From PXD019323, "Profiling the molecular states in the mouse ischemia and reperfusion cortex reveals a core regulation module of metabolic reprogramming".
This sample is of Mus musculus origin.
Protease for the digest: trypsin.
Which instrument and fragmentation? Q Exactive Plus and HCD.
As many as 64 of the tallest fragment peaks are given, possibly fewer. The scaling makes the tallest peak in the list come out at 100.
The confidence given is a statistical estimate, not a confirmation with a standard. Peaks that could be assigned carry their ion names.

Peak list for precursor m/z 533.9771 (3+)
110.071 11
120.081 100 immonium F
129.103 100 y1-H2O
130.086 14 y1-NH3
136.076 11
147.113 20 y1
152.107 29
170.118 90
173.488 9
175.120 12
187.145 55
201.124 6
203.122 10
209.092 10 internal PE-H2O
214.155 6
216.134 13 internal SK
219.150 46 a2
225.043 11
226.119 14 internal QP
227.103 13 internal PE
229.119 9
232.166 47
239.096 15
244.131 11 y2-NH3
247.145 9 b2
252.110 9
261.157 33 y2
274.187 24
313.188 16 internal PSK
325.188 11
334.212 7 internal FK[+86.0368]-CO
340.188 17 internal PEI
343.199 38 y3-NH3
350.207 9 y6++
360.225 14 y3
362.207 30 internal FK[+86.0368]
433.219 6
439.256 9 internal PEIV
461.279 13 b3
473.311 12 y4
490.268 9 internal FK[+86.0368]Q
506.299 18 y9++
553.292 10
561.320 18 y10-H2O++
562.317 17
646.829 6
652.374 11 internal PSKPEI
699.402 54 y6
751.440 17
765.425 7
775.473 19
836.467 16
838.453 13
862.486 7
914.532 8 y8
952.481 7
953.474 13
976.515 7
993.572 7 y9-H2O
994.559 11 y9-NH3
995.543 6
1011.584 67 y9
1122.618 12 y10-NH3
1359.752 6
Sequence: VFK[+86.0368]QPSKPEIVNK 90%
Mods: hydroxyisobutyrylation on K3
Molecular formula: C74H122N18O21
Cleavages seen: 9 of 12
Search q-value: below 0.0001
Protein match: CD166 antigen (Alcam, Q61490)
Position in protein: 130-142
Organism: Mus musculus